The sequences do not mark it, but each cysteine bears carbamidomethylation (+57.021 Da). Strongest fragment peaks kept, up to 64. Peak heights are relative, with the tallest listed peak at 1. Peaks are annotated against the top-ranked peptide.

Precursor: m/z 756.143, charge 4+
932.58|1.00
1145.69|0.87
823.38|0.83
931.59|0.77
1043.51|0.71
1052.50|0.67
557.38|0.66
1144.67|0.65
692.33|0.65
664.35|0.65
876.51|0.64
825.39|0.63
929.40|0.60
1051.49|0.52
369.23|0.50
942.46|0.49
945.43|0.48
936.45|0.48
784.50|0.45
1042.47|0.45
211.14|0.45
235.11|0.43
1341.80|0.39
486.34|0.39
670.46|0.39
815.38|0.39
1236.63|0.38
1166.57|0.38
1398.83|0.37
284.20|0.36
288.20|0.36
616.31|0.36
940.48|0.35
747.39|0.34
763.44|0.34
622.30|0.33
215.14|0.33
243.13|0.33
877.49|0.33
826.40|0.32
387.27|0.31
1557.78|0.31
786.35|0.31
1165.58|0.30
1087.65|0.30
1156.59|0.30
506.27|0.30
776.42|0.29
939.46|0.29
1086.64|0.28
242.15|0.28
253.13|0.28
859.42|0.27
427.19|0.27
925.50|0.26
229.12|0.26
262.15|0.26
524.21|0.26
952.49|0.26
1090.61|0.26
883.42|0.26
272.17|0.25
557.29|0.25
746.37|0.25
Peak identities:
mz,ion
942.46,y8
1043.51,y9 +T
1156.59,y10 +L
1557.78,y13 +WNT
929.40,b8
1042.47,b9 +I
Top hit: HMVSSMQQILPIVWNTLTESAAFYVR
Certainty: tentative, 60%
Competing matches: none found
Observed mass: 3020.543 Da

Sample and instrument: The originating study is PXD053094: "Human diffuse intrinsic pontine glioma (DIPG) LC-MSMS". Sampled organism(s): Homo sapiens. Whole-cell lysates of DIPG cells immunoprecipitated with anti-Flag affinity gel, eluates run on SDS-PAGE, Coomassie-stained bands excised, in-gel digested and analysed by LC-MS/MS on a Q Exactive HF; database search against human UniProt at 1% FDR. The proteins were cleaved with trypsin. For these measurements the instrument was Q Exactive HF and fragmentation was done by HCD.